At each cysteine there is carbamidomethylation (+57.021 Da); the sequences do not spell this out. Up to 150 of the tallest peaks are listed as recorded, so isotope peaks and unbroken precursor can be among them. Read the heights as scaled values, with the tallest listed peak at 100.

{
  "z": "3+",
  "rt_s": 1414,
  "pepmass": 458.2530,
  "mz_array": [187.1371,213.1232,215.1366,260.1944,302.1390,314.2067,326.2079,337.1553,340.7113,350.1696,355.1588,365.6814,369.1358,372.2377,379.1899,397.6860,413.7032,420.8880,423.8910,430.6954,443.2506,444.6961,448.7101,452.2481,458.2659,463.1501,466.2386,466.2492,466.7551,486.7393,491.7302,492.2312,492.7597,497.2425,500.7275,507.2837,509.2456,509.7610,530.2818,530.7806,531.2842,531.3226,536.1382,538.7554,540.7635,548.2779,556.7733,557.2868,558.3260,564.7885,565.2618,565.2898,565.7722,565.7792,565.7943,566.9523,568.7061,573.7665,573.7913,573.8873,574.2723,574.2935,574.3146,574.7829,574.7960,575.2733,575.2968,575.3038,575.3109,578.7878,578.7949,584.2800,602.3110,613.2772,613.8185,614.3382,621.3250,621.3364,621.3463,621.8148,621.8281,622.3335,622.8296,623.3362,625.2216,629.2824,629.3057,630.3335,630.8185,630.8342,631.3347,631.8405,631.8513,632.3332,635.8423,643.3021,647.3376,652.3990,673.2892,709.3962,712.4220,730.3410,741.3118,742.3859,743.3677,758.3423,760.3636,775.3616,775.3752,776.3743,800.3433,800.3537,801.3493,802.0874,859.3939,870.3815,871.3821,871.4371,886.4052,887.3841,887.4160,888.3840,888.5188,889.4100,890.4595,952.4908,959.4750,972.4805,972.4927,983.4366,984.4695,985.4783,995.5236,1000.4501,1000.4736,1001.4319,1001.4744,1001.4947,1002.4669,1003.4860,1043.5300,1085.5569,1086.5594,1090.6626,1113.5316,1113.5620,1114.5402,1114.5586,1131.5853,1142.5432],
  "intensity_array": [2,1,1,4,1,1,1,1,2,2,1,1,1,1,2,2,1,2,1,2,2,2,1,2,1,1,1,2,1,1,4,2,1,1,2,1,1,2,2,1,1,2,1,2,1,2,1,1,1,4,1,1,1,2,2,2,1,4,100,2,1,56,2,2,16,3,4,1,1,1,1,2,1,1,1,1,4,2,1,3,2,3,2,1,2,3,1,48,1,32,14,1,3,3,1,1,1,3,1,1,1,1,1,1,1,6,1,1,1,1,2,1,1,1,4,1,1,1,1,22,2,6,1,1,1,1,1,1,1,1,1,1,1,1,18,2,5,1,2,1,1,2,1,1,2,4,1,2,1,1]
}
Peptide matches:
* LLSQRQEEELK | 0.99
Molecular formula: C58H101N17O21
Calculated monoisotopic mass: 1371.7358 Da
Precursor mass error: +1.0 ppm
Matched intensity: 60%
Bonds covered: 9 of 10
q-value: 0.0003
Observed mass: 1371.737 Da
Labelled peaks: 260.1944: y2+; 647.3376: y5+; 775.3752: y6+; 466.2492: y7++; 530.2818: y8++; 573.7913: y9++; 630.3335: y10++; 314.2067: b3+; 492.7597: b8++; 1113.5620: b9+; 557.2868: b9++; 613.8185: b10++; 629.3057: y5-H2O+; 758.3423: y6-NH3+; 379.1899: y6-H2O++; 564.7885: y9-H2O++; 621.3250: y10-H2O++; 621.8148: y10-NH3++; 709.3962: b6-NH3+; 548.2779: b9-H2O++; 1085.5569: a9+; 452.2481: prec-H2O+++; 466.7551: y7++ isotope; 530.7806: y8++ isotope; 531.2842: y8++ 2nd isotope; 565.2898: y9-H2O++ isotope; 574.2935: y9++ isotope; 574.7960: y9++ 2nd isotope; 575.2968: y9++ 3rd isotope; 630.8342: y10++ isotope; 631.3347: y10++ 2nd isotope; 631.8405: y10++ 3rd isotope; 1086.5594: a9+ isotope; 1114.5586: b9+ isotope

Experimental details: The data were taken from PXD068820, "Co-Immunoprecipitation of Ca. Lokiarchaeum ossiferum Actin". Derived from Candidatus Lokiarchaeum ossiferum. Sample conditions: material: formaldehyde-crosslinked cell lysate; treatment: anti-Lokiactin antibody pull-down; extract: immunoprecipitation, on-bead digest. The sample was digested using trypsin. The data come from timsTOF HT.